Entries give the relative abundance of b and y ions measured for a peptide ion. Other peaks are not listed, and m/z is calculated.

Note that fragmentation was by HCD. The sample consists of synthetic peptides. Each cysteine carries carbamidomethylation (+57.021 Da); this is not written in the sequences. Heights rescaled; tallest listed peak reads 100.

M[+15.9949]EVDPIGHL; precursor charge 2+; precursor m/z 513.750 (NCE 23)
```text
132.102 3 [y1]
268.663 4 [y5++]
269.161 12 [y2]
277.085 67 [b2]
326.182 25 [y3]
375.711 1 [y7++]
376.154 66 [b3]
439.266 5 [y4]
448.203 28 [b8++]
491.181 47 [b4]
536.319 100 [y5]
588.233 1 [b5]
651.346 98 [y6]
701.317 4 [b6]
750.414 91 [y7]
758.339 6 [b7]
879.457 14 [y8]
```

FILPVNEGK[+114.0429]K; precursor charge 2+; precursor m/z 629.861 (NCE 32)
```text
147.113 3 [y1]
261.160 61 [b2]
374.244 4 [b3]
389.251 10 [y2]
443.243 36 [y7++]
446.272 8 [y3]
499.785 15 [y8++]
575.315 5 [y4]
689.358 19 [y5]
788.426 11 [y6]
885.479 100 [y7]
998.563 26 [y8]
1111.647 1 [y9]
```

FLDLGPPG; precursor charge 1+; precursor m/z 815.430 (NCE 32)
```text
173.092 19 [y2]
261.160 4 [b2]
270.145 100 [y3]
327.166 15 [y4]
376.187 18 [b3]
440.250 1 [y5]
546.292 2 [b5]
643.345 2 [b6]
```

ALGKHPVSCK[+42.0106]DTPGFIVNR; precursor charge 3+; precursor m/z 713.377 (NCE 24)
```text
175.119 2 [y1]
185.128 6 [b2]
242.150 2 [b3]
289.162 6 [y2]
370.245 1 [b4]
388.230 7 [y3]
401.732 53 [y7++]
452.256 12 [y8++]
501.314 9 [y4]
560.800 18 [b10++]
618.314 45 [b11++]
648.383 7 [y5]
668.838 78 [b12++]
674.838 5 [y11++]
703.425 14 [b7]
705.404 17 [y6]
717.364 5 [b13++]
718.354 7 [y12++]
745.875 5 [b14++]
790.457 2 [b8]
802.457 100 [y7]
816.414 13 [y14++]
819.409 11 [b15++]
875.951 8 [b16++]
884.944 6 [y15++]
903.505 22 [y8]
925.485 4 [b17++]
977.502 19 [y17++]
1018.532 16 [y9]
1188.637 2 [y10]
1235.620 7 [b11]
1336.668 16 [b12]
```

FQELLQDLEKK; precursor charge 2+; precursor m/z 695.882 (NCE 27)
```text
147.113 14 [y1]
275.208 29 [y2]
276.134 100 [b2]
404.250 10 [y3]
405.177 57 [b3]
517.334 14 [y4]
518.261 24 [b4]
558.319 14 [y9++]
622.348 24 [y10++]
631.345 10 [b5]
632.361 19 [y5]
760.420 33 [y6]
873.504 43 [y7]
986.588 33 [y8]
1115.631 76 [y9]
```

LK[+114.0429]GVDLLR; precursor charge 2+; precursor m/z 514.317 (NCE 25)
```text
175.119 4 [y1]
288.203 2 [y2]
356.229 22 [b2]
401.287 8 [y3]
413.251 2 [b3]
457.775 34 [y7++]
512.319 3 [b4]
516.314 9 [y4]
615.382 5 [y5]
627.346 5 [b5]
672.404 100 [y6]
740.430 2 [b6]
853.514 3 [b7]
914.542 5 [y7]
```